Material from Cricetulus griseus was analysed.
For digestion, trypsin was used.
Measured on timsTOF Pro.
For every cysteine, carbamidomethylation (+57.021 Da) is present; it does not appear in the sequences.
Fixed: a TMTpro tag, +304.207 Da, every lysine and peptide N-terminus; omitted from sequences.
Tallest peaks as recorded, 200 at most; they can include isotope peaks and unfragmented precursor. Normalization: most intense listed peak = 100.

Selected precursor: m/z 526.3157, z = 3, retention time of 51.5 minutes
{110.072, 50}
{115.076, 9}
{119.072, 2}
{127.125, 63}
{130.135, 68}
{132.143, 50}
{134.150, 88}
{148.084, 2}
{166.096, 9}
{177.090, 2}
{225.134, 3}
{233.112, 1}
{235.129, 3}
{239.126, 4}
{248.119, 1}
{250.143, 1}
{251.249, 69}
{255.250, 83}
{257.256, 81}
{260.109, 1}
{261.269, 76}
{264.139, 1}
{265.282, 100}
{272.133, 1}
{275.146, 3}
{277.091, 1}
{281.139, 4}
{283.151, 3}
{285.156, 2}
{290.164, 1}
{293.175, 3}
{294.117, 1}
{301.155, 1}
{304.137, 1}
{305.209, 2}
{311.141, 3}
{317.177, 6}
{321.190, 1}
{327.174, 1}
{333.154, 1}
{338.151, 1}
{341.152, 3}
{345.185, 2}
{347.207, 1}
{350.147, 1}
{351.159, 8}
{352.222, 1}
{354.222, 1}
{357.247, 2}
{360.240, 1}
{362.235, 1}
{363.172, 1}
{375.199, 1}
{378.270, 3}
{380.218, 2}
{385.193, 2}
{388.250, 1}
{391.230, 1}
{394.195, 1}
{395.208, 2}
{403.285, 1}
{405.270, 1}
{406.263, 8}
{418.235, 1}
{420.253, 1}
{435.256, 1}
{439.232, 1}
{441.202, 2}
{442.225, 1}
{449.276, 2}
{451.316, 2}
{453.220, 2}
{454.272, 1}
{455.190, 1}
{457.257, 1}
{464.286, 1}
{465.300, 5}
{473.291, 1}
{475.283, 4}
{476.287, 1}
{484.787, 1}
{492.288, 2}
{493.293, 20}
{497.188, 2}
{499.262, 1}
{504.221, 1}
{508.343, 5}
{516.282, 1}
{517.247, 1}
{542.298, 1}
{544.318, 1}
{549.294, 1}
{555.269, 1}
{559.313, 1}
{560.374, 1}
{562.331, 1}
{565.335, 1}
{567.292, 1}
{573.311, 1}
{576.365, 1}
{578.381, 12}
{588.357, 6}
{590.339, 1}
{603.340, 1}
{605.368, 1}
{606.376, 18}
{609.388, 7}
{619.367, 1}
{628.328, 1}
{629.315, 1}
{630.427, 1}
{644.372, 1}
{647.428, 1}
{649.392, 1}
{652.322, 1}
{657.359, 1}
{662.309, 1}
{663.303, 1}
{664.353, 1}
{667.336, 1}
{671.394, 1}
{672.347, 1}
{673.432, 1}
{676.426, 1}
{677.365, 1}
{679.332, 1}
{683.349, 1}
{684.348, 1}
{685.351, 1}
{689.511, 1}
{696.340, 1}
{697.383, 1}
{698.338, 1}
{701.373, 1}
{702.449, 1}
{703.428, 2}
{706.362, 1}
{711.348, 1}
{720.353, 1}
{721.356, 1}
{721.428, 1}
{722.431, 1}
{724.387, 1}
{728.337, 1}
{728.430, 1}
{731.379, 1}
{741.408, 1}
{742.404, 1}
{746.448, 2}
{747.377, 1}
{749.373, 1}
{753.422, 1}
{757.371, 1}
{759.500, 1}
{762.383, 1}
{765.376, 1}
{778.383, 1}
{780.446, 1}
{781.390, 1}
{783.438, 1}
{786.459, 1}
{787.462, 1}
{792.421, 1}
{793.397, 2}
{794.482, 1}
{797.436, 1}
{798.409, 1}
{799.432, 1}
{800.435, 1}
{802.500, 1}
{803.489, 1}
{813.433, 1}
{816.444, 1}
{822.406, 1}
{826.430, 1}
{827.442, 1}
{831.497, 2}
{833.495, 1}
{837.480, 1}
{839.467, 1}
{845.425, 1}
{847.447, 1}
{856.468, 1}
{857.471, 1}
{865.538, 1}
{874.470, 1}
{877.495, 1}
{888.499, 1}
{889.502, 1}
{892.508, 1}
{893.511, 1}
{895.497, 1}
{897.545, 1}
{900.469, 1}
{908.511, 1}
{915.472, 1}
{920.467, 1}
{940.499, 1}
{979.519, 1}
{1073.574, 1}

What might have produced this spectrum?
- TSLPQHTGK (confidence 0.99)

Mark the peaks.
134.15: reporter ion | 130.14: reporter ion | 127.13: reporter ion | 110.07: imm H | 132.14: reporter ion | 493.29: b2+ | 606.38: b3+ | 578.38: a3+ | 406.26: b1+ | 609.39: y3+ | 588.36: b3-H2O+ | 465.30: a2+ | 508.34: y2+ | 475.28: b2-H2O+ | 378.27: a1+ | 451.32: y1+ | 703.43: b4+ | 831.50: b5+ | 746.45: y4+ | 803.49: a5+ | 476.29: b2-H2O+ M+1 | 391.23: y8+++ | 728.43: y4-H2O+